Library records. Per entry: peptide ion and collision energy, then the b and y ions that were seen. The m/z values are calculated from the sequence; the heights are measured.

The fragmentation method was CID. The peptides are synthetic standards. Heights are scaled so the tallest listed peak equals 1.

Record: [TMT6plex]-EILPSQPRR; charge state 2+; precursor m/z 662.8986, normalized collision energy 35
1. 1150.678[1.000] <b8>
2. 994.577[0.020] <b7>
3. 966.584[0.120] <y8>
4. 897.524[0.160] <b6>
5. 853.500[0.090] <y7>
6. 769.466[0.030] <b5>
7. 740.416[0.220] <y6>
8. 643.363[0.020] <y5>
9. 585.381[0.870] <b3>
10. 575.843[0.420] <b8²⁺>
11. 556.331[0.010] <y4>
12. 483.796[0.090] <y8²⁺>
13. 472.297[0.190] <b2>
14. 428.273[0.050] <y3>
15. 427.254[0.020] <y7²⁺>
16. 370.712[0.010] <y6²⁺>
17. 359.213[0.190] <b1>
18. 331.220[0.050] <y2>
19. 322.185[0.010] <y5²⁺>

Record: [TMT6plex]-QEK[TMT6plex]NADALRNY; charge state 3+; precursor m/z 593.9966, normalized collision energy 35
1. 936.453[0.020] <y8>
2. 822.410[0.020] <y7>
3. 751.373[0.030] <y6>
4. 742.933[0.010] <b9²⁺>
5. 711.881[0.070] <y10²⁺>
6. 664.882[0.130] <b8²⁺>
7. 647.359[0.090] <y9²⁺>
8. 636.346[0.390] <y5>
9. 608.340[0.110] <b7²⁺>
10. 572.822[1.000] <b6²⁺>
11. 565.309[0.020] <y4>
12. 515.308[0.050] <b5²⁺>
13. 487.271[0.050] <b2>
14. 479.790[0.070] <b4²⁺>
15. 422.768[0.040] <b3²⁺>
16. 358.229[0.030] <b1>

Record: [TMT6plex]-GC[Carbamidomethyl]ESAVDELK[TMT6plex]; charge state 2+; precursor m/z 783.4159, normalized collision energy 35
1. 1279.640[0.040] <y9>
2. 1190.556[0.190] <b9>
3. 1119.609[0.050] <y8>
4. 1077.472[0.270] <b8>
5. 990.567[0.260] <y7>
6. 948.429[1.000] <b7>
7. 903.535[0.080] <y6>
8. 833.402[0.190] <b6>
9. 832.498[0.150] <y5>
10. 734.334[0.230] <b5>
11. 733.429[0.220] <y4>
12. 663.297[0.100] <b4>
13. 618.402[0.810] <y3>
14. 576.265[0.220] <b3>
15. 489.360[0.280] <y2>
16. 447.222[0.050] <b2>
17. 376.276[0.210] <y1>
18. 287.192[0.030] <b1>

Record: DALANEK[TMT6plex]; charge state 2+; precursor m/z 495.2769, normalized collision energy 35
1. 803.482[0.030] <y5>
2. 690.398[0.690] <y4>
3. 619.361[0.900] <y3>
4. 614.278[0.280] <b6>
5. 505.318[0.340] <y2>
6. 485.235[0.170] <b5>
7. 437.763[0.040] <y6²⁺>
8. 402.245[0.620] <y5²⁺>
9. 376.276[1.000] <y1>
10. 371.193[0.500] <b4>
11. 345.703[0.090] <y4²⁺>
12. 300.155[0.410] <b3>
13. 187.071[0.090] <b2>

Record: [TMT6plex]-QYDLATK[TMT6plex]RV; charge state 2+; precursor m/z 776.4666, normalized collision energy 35
1. 1278.746[0.030] <b7>
2. 1194.704[0.150] <y8>
3. 1031.641[0.080] <y7>
4. 921.488[0.020] <b6>
5. 916.614[0.850] <y6>
6. 820.440[0.060] <b5>
7. 803.530[0.050] <y5>
8. 749.403[0.120] <b4>
9. 732.493[0.170] <y4>
10. 717.927[0.550] <b8²⁺>
11. 639.877[0.040] <b7²⁺>
12. 636.319[1.000] <b3>
13. 631.445[0.050] <y3>
14. 597.856[0.020] <y8²⁺>
15. 521.292[0.070] <b2>
16. 516.324[0.020] <y7²⁺>
17. 458.811[0.270] <y6²⁺>
18. 358.229[0.110] <b1>

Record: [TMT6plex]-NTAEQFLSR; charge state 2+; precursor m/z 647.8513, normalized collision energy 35
1. 1120.584[0.410] <b8>
2. 1033.552[0.550] <b7>
3. 951.489[0.610] <y8>
4. 920.468[0.850] <b6>
5. 850.442[0.420] <y7>
6. 779.405[0.220] <y6>
7. 773.399[1.000] <b5>
8. 650.362[0.080] <y5>
9. 522.303[0.200] <y4>
10. 516.298[0.540] <b3>
11. 476.248[0.020] <y8²⁺>
12. 445.261[0.350] <b2>
13. 375.235[0.100] <y3>
14. 344.213[0.420] <b1>
15. 325.685[0.080] <y5²⁺>
16. 262.151[0.060] <y2>
17. 261.655[0.010] <y4²⁺>

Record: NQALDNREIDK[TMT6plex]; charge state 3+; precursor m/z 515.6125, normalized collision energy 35
1. 715.894[0.020] <y10²⁺>
2. 651.864[1.000] <y9²⁺>
3. 616.346[0.350] <y8²⁺>
4. 604.387[0.030] <y3>
5. 585.281[0.020] <b10²⁺>
6. 559.804[0.220] <y7²⁺>
7. 542.257[0.020] <b5>
8. 527.767[0.030] <b9²⁺>
9. 502.290[0.080] <y6²⁺>
10. 491.303[0.120] <y2>
11. 471.225[0.080] <b8²⁺>
12. 445.269[0.020] <y5²⁺>
13. 427.230[0.030] <b4>
14. 376.276[0.040] <y1>
15. 314.146[0.070] <b3>
16. 243.109[0.110] <b2>

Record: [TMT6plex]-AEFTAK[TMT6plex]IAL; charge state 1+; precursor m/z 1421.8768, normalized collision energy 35
1. 1290.782[0.600] <b8>
2. 1219.745[0.850] <b7>
3. 1121.677[0.060] <y8>
4. 1106.661[1.000] <b6>
5. 992.634[0.080] <y7>
6. 845.566[0.030] <y6>
7. 749.403[0.070] <b5>
8. 744.518[0.040] <y5>
9. 678.366[0.050] <b4>
10. 673.481[0.050] <y4>
11. 577.318[0.030] <b3>
12. 430.250[0.020] <b2>